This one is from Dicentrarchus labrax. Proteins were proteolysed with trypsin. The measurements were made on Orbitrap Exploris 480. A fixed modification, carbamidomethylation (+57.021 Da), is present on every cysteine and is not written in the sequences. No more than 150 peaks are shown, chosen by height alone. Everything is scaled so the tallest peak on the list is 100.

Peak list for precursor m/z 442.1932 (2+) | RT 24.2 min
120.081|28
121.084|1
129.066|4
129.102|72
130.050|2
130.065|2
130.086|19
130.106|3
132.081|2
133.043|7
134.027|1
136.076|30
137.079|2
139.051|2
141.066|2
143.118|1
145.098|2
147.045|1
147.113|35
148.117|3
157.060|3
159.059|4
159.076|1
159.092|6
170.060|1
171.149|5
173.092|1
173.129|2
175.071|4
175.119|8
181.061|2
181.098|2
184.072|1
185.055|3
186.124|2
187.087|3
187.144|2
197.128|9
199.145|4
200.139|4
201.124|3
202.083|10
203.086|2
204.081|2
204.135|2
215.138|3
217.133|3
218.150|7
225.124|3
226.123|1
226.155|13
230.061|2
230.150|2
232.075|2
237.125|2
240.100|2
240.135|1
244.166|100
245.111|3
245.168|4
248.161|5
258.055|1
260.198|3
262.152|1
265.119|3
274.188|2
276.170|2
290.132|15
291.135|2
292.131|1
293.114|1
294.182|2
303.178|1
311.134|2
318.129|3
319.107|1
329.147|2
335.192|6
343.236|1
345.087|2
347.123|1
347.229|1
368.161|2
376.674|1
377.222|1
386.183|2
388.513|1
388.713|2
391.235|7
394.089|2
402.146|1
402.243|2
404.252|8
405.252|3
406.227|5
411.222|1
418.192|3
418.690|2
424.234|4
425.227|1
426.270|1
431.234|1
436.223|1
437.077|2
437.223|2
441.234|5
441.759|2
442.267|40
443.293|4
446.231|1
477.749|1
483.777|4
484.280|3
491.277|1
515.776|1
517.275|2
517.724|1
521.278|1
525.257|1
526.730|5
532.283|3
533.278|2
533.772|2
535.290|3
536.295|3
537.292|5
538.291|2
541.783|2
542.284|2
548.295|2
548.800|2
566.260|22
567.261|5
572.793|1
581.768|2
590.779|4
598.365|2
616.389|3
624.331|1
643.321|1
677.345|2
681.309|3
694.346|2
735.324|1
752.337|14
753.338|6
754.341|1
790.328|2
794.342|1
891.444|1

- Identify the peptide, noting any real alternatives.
  MWCASTK
Confidence: very high, 99%

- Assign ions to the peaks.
  y1+ 147.113
y2+ 248.161
y3+ 335.192
y4+ 406.227
y5+ 566.260
y6+ 752.337
y6++ 376.674
b2+ 318.129
y1-H2O+ 129.102
y1-NH3+ 130.086
y2-H2O+ 230.150
y6-NH3++ 368.161
a2+ 290.132
int CAS 319.107
Imm-C(cam) 133.043
Imm-W 159.092
y1+ isotope 148.117
a2+ isotope 291.135
y5+ isotope 567.261
y6+ isotope 753.338
y6+ 2nd isotope 754.341

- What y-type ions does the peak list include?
  y1, y2, y3, y4, y5 and y6.

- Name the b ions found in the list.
  b2.